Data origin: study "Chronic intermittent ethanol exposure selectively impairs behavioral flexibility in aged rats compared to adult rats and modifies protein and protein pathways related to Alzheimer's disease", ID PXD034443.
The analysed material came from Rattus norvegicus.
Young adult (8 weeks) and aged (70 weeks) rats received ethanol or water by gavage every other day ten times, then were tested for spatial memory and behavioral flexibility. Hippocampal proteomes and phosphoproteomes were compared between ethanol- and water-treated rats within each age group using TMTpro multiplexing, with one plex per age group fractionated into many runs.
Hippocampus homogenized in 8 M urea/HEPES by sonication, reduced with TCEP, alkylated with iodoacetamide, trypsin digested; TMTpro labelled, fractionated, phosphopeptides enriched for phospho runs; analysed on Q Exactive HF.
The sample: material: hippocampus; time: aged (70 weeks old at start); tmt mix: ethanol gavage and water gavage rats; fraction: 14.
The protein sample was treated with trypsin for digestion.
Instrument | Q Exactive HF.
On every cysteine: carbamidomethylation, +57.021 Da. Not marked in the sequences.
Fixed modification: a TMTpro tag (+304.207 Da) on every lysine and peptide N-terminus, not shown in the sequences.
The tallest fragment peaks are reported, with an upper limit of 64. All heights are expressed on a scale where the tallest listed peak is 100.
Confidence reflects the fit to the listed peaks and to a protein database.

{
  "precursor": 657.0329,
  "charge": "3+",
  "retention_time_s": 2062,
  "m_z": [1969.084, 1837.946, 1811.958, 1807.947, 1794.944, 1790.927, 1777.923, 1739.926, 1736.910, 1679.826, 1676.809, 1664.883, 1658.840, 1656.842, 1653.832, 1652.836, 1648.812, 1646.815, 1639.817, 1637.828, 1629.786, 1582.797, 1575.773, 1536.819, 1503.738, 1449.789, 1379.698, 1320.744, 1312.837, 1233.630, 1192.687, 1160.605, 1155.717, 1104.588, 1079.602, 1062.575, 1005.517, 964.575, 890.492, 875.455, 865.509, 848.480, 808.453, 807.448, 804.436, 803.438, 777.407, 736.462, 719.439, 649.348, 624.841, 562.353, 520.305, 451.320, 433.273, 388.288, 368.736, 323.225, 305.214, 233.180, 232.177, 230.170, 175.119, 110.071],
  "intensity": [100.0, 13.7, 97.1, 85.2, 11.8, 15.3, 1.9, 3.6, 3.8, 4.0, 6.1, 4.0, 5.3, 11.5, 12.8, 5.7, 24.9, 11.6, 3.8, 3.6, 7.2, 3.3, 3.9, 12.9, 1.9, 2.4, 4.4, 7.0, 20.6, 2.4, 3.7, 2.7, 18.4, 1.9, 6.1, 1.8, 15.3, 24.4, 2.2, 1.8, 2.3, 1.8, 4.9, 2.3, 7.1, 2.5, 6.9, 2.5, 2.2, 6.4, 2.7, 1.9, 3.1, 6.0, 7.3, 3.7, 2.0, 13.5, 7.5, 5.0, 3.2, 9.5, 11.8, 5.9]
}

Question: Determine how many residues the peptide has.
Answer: The peptide has 11 residues.

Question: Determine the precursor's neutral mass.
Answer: In daltons, 1968.077, from (m/z − 1.00728) × 3.

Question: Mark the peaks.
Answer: y1 = 175.119, y3 = 736.462, y3²⁺ = 368.736, y4 = 865.509, y5 = 964.575, y6 = 1079.602, y7 = 1192.687, y8 = 1320.744, y9 = 1449.789, y10 = 1536.819, b1 = 433.273, b2 = 520.305, b3 = 649.348, b4 = 777.407, b5 = 890.492, b6 = 1005.517, b7 = 1104.588, b8 = 1233.630, y3-NH3 = 719.439, y4-NH3 = 848.480, y6-NH3 = 1062.575, prec = 1969.084, whole tag = 305.214

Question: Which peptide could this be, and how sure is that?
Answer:
1) QSEQLDVEKER (0.99)